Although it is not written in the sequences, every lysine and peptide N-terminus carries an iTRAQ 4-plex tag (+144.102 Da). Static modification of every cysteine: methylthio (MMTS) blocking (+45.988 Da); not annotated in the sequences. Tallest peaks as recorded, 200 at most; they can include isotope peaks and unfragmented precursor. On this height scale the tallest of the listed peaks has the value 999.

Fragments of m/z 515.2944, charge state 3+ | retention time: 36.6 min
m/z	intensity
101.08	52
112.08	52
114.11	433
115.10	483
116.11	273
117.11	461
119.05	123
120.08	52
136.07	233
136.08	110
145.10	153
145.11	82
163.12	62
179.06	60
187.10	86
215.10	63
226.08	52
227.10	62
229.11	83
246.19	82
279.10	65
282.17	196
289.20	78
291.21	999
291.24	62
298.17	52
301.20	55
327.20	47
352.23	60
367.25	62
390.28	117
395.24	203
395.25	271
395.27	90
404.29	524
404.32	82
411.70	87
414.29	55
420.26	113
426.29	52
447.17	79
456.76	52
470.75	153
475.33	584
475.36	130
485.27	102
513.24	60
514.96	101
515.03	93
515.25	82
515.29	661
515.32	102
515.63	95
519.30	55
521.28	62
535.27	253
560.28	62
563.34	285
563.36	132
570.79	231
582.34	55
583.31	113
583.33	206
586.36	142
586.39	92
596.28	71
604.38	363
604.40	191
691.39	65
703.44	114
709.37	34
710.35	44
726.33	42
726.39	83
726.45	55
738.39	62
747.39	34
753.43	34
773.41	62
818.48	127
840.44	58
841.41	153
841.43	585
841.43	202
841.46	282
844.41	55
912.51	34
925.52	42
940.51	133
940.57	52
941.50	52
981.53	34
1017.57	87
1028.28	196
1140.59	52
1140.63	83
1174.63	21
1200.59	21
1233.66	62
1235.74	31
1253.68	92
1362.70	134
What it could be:
* HLPAYDVEAIK (99%)
Calculated monoisotopic mass: 1542.8650 Da
Error: -2.3 ppm
Matched intensity: 52%
Observed mass: 1542.861 Da
Identified fragments:
291.21 y1+
404.29 y2+
475.33 y3+
604.38 y4+
703.44 y5+
352.23 y5++
818.48 y6+
981.53 y7+
282.17 b1+
395.25 b2+
563.34 b4+
726.39 b5+
841.43 b6+
940.51 b7+
470.75 b7++
535.27 b8++
1140.59 b9+
570.79 b9++
1253.68 b10+
586.36 y4-H2O+
367.25 a2+
515.29 parent+++
114.11 reporter ion
115.10 reporter ion
116.11 reporter ion
117.11 reporter ion
515.63 parent+++ 13C

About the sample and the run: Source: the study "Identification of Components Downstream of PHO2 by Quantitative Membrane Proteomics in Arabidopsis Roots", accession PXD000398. The origin of the sample is Arabidopsis thaliana. Sample conditions: material: root; fraction: SCX fraction 48. Protein digestion was performed with trypsin. For these measurements the instrument was TripleTOF 5600.